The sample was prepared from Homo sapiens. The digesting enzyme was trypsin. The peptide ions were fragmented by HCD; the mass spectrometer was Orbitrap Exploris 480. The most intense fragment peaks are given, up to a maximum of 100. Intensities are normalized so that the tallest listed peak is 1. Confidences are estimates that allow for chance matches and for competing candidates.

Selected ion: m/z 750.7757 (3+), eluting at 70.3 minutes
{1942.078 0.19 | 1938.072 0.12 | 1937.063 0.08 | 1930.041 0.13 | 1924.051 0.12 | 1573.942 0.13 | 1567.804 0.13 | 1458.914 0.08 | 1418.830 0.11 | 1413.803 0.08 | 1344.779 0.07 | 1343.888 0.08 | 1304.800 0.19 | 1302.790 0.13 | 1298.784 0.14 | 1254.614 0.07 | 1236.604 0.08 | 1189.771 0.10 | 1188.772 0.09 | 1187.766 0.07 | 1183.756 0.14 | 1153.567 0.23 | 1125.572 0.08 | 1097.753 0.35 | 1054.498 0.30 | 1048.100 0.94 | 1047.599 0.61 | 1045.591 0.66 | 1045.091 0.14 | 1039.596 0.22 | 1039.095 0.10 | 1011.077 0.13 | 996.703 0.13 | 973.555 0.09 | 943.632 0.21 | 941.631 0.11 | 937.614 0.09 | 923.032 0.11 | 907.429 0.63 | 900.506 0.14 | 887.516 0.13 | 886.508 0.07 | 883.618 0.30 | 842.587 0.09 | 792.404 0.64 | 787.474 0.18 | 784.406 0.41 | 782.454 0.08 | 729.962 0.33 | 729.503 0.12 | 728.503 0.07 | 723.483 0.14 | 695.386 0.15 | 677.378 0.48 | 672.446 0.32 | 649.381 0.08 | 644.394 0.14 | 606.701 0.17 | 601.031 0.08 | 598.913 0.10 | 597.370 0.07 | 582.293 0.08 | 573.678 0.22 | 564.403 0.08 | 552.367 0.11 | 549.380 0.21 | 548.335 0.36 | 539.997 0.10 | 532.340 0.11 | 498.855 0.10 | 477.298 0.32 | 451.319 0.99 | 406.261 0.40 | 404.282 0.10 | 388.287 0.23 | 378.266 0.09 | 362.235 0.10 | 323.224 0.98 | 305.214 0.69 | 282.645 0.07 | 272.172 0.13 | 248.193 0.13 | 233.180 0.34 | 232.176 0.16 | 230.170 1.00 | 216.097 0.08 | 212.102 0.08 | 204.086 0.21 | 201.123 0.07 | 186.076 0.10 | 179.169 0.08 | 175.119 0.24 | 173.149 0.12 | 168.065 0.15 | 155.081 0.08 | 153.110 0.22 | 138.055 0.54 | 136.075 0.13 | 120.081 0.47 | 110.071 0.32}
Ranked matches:
* [+304.2071]-TAAEN[+0.9840]DFVTLK[+304.2071]K[+304.2071], high
Mods: a TMTpro tag on the N-terminus, deamidation on N5, a TMTpro tag on K11 and a TMTpro tag on K12
Molecular formula: C83[13C]21H171N17[15N]6O30
Monoisotopic mass: 2249.3089 Da
Matched intensity: 40%
Bond coverage: 11 of 11
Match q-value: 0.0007
Source protein: Keratin, type II cytoskeletal 2 epidermal (KRT2, P35908)
Protein positions: 276-287
Observed mass: 2249.305 Da
Order not fixed by the main ion series: none
Assignments: y1 (451.319) | y2 (883.618) | y3 (996.703) | y3 2+ (498.855) | y4 (1097.753) | y4 2+ (549.380) | y5 2+ (598.913) | y6 (1343.888) | y6 2+ (672.446) | y7 (1458.914) | y7 2+ (729.962) | y8 (1573.942) | y8 2+ (787.474) | y10 2+ (887.516) | y11 2+ (923.032) | b1 (406.261) | b2 (477.298) | b3 (548.335) | b4 (677.378) | b5 (792.404) | b6 (907.429) | b7 (1054.498) | b8 (1153.567) | b9 (1254.614) | b11 2+ (900.506) | b9-H2O (1236.604) | a1 (378.266) | a4 (649.381) | a8 (1125.572) | Imm-F (120.081) | whole tag (305.214)